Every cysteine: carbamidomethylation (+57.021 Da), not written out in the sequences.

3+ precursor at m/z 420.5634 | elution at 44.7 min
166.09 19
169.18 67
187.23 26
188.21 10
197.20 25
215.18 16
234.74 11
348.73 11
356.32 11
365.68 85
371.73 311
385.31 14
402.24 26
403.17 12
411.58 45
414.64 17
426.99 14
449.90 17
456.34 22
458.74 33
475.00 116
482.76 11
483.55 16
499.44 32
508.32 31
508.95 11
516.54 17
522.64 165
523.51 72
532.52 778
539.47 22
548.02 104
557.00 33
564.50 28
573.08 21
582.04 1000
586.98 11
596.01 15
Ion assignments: y4+ 564.50 | y7++ +RVE 475.00 | y8++ +D 532.52 | y9++ +V 582.04 | b2+ +PV 197.20 | b9++ 548.02 | b9+++ 365.68 | a2+ 169.18
Best hit: PVDRVERLEF (99%)
Modifications: none
Chemical formula: C56H90N16O17
Error: +1.1 ppm
Share of listed intensity explained: 67%
Bonds covered: 5 of 9
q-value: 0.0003
Species: Homo sapiens
Order taken from the database: R4-E6, R7-E9

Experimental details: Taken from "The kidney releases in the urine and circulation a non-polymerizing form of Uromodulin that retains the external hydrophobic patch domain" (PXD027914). Species sampled: Homo sapiens. The sample: method: Orbitrap Fusion Lumos, chymotrypsin digest, CID. The digest was prepared with chymotrypsin. These are CID spectra. Fragment m/z values are accurate only to about 0.5.